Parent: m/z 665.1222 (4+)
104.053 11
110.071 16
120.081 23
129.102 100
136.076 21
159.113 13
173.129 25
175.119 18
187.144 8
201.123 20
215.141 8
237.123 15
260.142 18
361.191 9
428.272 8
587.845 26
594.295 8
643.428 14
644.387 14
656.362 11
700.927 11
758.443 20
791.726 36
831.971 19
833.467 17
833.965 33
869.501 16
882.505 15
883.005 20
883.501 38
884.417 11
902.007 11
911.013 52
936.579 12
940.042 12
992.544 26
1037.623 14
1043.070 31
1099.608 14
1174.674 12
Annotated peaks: Imm-M 104.053 | Imm-H 110.071 | Imm-F 120.081 | Imm-Y 136.076 | int TV-28 173.129 | y1 175.119 | int IT-28 187.144 | int TV 201.123 | int IT 215.141 | b2 260.142 | b3 361.191 | y10^2+ 587.845 | y5 643.428 | y11^2+ 644.387 | y12^2+ 700.927 | y13^2+ 758.443 | y14^2+ 831.971 | y15^2+ 882.505 | y15^2+ 13C 883.005 | y15^2+ 13C2 883.501 | y16-18^2+ 902.007 | y16^2+ 911.013 | y8 936.579 | y17^2+ 992.544 | y9 1037.623 | y18^2+ 1043.070 | y19^2+ 1099.608 | y10 1174.674
Rank 1: MKTVITYGTFDLLHTGHVNLLKR (near certain)
Modified residues: none
Theoretical neutral mass: 2656.4523 Da
Mass error: +2.8 ppm
Matched intensity: 65%
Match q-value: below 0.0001

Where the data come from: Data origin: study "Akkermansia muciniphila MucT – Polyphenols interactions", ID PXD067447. Sample species: Akkermansia muciniphila ATCC BAA-835. The sample: strain: MucT (ATCC BAA-835); material: cells; medium: basal medium; treatment: vehicle control; time: 21 h. Digestion protease: trypsin. Acquisition details: instrument Orbitrap Exploris 480, fragmentation HCD.